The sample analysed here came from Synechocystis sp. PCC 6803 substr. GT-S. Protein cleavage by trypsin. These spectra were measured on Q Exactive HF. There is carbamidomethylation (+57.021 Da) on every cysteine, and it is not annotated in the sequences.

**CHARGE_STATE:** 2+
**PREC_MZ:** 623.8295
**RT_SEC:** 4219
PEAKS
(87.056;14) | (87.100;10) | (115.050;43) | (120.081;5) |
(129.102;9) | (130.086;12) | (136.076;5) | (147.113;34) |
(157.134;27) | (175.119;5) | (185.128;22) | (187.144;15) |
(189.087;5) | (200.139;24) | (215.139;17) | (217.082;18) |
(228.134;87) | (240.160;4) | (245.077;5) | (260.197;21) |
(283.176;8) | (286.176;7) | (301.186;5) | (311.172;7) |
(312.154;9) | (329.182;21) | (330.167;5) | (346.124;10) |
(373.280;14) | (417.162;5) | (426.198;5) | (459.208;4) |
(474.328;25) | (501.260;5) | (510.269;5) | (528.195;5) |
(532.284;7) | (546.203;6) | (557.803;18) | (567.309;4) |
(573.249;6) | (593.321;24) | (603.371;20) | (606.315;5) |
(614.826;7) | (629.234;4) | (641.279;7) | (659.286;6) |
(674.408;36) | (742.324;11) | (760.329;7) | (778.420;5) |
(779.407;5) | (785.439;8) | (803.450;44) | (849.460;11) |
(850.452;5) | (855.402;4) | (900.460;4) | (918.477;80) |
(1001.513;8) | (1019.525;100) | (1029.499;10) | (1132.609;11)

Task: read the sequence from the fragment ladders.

For the precursor at m/z 623.8295 in charge state 2+, the neutral mass is 1245.644 Da.

Start at 19.018 (water plus a proton) and follow the y series from the C-terminus:
y1 147.113: +128.095 = K
y2 260.197: +113.084 = L/I
y3 373.280: +113.083 = L/I
y4 474.328: +101.048 = T
y5 603.371: +129.043 = E
y6 674.408: +71.037 = A
y7 803.450: +129.042 = E
y8 918.477: +115.027 = D
y9 1019.525: +101.048 = T
y10 1132.609: +113.084 = L/I
Beyond the last y ion, up to the whole peptide (MH+): 114.04 = possibly N, or G + G

The b-ion series, read from the N-terminus, with a start of 1.007 (one proton):
b 115.050: +114.043 = possibly N, or G + G
b 228.134: +113.084 = L/I
b 329.182: +101.048 = T
b 573.249: +244.067 = a gap, perhaps D + E

Partial sequence: [114.043]LTDEAETLLK. L is written for L/I.

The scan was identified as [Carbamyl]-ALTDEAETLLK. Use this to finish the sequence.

- [Carbamyl]-A: calculated 114.043, observed 114.043
The whole peptide comes to 1245.645 Da, against 1245.644 measured.

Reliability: 85%
What each peak is:
y1: 147.113
y2: 260.197
y3: 373.280
y4: 474.328
y5: 603.371
y6: 674.408
y7: 803.450
y8: 918.477
y9: 1019.525
y9++: 510.269
y10: 1132.609
b1: 115.050
b2: 228.134
b3: 329.182
b5: 573.249
y1-H2O: 129.102
y1-NH3: 130.086
y7-H2O: 785.439
y8-H2O: 900.460
y9-H2O: 1001.513
y9-H2O++: 501.260
y10-H2O++: 557.803
b3-H2O: 311.172
b4-H2O: 426.198
a1: 87.056
a2: 200.139
a3: 301.186
precursor-H2O++: 614.826
internal-LT-CO: 187.144
internal-TD-CO: 189.087
internal-LT: 215.139
internal-TD: 217.082
internal-DE: 245.077
internal-LTD-H2O: 312.154
internal-LTD: 330.167
internal-TDE: 346.124
internal-TDEA: 417.162
internal-LTDE: 459.208